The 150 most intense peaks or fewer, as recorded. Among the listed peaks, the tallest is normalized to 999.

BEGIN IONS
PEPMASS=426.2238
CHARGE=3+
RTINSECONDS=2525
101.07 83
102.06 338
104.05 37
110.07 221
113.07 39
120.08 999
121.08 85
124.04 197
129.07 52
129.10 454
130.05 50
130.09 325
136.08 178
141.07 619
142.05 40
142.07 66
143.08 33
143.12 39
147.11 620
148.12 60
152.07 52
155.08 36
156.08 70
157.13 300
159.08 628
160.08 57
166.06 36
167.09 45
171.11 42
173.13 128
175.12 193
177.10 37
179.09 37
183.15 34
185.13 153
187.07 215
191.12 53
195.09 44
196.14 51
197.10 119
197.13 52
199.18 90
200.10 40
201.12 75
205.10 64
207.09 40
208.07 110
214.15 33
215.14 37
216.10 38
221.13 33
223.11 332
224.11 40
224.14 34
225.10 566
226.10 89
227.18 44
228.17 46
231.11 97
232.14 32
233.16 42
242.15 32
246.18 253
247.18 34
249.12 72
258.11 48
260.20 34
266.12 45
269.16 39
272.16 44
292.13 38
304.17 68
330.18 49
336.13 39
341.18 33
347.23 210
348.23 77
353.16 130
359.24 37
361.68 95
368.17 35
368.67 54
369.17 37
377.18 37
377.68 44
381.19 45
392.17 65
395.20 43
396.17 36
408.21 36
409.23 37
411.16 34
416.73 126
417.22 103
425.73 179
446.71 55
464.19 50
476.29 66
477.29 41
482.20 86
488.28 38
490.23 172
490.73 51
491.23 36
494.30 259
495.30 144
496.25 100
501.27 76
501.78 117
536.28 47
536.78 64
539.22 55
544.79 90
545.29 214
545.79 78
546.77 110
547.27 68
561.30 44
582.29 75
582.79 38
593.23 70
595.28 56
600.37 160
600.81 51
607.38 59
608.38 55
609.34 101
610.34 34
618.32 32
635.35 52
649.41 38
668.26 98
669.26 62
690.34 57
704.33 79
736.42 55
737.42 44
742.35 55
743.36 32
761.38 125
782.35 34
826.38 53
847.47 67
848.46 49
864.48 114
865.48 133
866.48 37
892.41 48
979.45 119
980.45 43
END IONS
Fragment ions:
ion	m/z
y(1)	175.12
y(2)	304.17
y(4)	561.30
y(5)	690.34
y(6)	761.38
y(6)²⁺	381.19
y(7)	892.41
y(7)²⁺	446.71
y(8)	979.45
y(8)²⁺	490.23
y(9)²⁺	546.77
y(10)²⁺	582.29
b(2)	185.13
a(2)	157.13
imm. E	102.06
imm. M	104.05
y(8)²⁺ isotope	490.73
y(8)²⁺ 2nd isotope	491.23
y(9)²⁺ isotope	547.27
y(10)²⁺ isotope	582.79
y(8) isotope	980.45
Peptide: IALSMAEKEER
Confidence: fairly high, 90%
Modifications: none
Matched intensity: 14%
Precursor neutral mass: 1275.650 Da

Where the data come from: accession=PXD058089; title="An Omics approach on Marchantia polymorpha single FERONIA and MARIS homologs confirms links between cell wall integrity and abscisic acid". Species of origin: Marchantia polymorpha. Recorded for this sample: run type: fraction series; material: thallus with rhizoids; pooled conditions: Tak-1, Tak-2, Mpfer-1, Mpmri-1; extract: strong cation exchange fractionation; fraction: SCX fraction 8. Peptides were produced with trypsin as the protease. The peptide ions were fragmented by HCD; the mass spectrometer was Q Exactive Plus.